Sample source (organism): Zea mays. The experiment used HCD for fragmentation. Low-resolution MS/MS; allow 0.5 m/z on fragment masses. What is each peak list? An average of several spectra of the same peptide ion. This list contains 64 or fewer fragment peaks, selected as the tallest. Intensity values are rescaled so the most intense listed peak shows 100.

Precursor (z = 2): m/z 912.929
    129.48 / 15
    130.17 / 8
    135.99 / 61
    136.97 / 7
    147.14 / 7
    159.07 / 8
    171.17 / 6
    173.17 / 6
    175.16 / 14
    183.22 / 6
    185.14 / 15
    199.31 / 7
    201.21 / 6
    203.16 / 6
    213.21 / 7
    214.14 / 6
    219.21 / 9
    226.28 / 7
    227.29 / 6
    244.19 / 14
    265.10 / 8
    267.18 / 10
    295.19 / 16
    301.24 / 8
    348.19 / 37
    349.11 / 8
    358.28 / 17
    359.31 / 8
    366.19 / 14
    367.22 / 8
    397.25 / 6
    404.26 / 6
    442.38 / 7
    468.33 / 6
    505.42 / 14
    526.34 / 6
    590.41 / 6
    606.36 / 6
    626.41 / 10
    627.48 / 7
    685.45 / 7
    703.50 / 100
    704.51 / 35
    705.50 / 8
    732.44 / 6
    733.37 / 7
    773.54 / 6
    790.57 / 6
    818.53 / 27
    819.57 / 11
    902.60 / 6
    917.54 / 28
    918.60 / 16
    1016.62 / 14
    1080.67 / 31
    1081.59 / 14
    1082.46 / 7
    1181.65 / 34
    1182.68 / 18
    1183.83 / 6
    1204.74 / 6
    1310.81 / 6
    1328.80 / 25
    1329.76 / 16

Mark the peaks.
147.14 is y1 +K, 244.19 is y2 +P, 301.24 is y3 +G, 358.28 is y4 +G, 505.42 is y5 +F, 606.36 is y6 +T, 703.50 is y7 +P, 818.53 is y8 +D, 917.54 is y9 +V, 1080.67 is y10 +Y, 1181.65 is y11 +T, 1328.80 is y12 +F, 203.16 is b2 +TT, 366.19 is b3 +Y, 130.17 is y1-NH3, 226.28 is y2-H2O, 685.45 is y7-H2O, 1310.81 is y12-H2O, 185.14 is b2-H2O, 348.19 is b3-H2O, 626.41 is b5-H2O, 175.16 is a2, 135.99 is imm. Y, 704.51 is y7 isotope, 819.57 is y8 isotope, 918.60 is y9 isotope, 1081.59 is y10 isotope, 1182.68 is y11 isotope, 1329.76 is y12 isotope

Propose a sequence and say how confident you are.
TTYMFTYVDPTFGGPK
Probability: 0.99

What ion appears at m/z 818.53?
The ion y8 accounts for m/z 818.53: the last 8 residues (DPTFGGPK), charge 1+.

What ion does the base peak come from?
m/z 703.50 is labelled y7, which refers to the last 7 residues (PTFGGPK), charge 1+.

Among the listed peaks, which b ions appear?
b2 and b3.

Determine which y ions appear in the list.
y1, y2, y3, y4, y5, y6, y7, y8, y9, y10, y11 and y12.